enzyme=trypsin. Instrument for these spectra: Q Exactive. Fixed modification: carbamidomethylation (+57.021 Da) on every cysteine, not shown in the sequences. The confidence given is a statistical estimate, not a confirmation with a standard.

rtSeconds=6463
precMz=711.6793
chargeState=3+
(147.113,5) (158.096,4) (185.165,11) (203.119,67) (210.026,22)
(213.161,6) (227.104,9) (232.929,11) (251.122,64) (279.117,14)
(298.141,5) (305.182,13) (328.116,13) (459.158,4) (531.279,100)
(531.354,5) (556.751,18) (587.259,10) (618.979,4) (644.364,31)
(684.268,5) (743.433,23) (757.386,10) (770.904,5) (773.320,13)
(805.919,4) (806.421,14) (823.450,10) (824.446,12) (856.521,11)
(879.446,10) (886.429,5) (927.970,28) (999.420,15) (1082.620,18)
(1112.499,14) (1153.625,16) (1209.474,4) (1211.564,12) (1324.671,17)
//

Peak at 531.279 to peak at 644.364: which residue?
The interval measures 113.085 and matches leucine or isoleucine (L/I), residue mass 113.084.

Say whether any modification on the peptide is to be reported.
Modifications to report: none.

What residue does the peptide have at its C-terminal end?
K (lysine).

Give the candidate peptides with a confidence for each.
FMPDDMKDAPEIVIPEASK
Estimated probability: 99%
Runners-up: nothing close

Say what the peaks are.
147.113 is y1 | 185.165 is internal IV-CO | 213.161 is internal IV | 227.104 is internal PE | 251.122 is a2 | 279.117 is b2 | 298.141 is internal APE | 305.182 is y3 | 328.116 is internal PDD | 459.158 is internal MPDD | 531.279 is y5 | 618.979 is y17+++ | 644.364 is y6 | 743.433 is y7 | 856.521 is y8 | 879.446 is y16++ | 927.970 is y17++ | 1082.620 is y10